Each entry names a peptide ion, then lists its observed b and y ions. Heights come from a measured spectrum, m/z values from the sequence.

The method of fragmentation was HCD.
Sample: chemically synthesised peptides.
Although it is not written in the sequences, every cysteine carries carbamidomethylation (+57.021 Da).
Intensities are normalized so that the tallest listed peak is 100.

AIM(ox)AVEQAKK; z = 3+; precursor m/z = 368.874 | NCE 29
	603.346,100 y5
	702.414,71 y6
	185.128,48 b2
	147.113,43 y1
	773.452,42 y7
	460.747,42 y8^2
	346.245,33 y3
	275.208,30 y2
	474.303,29 y4
	332.164,28 b3
	351.711,23 y6^2
	387.229,21 y7^2
	403.201,11 b4
	502.269,7 b5
	302.177,2 y5^2
	920.487,1 y8
	517.289,1 y9^2
	173.626,1 y3^2

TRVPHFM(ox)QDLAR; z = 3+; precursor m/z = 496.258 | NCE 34
	591.336,100 b5
	296.172,93 b5^2
	602.326,58 y5
	175.119,51 y1
	359.240,38 y3
	474.267,36 y4
	369.706,31 b6^2
	357.224,27 b3
	749.361,24 y6
	564.766,23 b9^2
	443.224,21 b7^2
	454.277,19 b4
	448.718,17 y7^2
	258.156,14 b2
	896.429,11 y7
	565.774,11 y9^2
	621.308,8 b10^2
	738.405,6 b6
	517.248,6 y8^2
	507.253,6 b8^2
	246.156,5 y2
	375.184,5 y6^2

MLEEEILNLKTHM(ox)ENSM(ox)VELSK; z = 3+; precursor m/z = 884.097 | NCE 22
	953.474,100 y16^2
	1203.580,87 y20^2
	245.132,76 b2
	745.344,59 b6
	896.932,58 y15^2
	1139.059,53 y19^2
	1010.016,51 y17^2
	1074.537,50 y18^2
	858.428,45 b7
	1152.531,44 b19^2
	783.369,41 y13^2
	719.321,39 y12^2
	921.442,35 b15^2
	374.174,31 b3
	1252.589,30 b21^2
	147.113,23 y1
	632.260,21 b5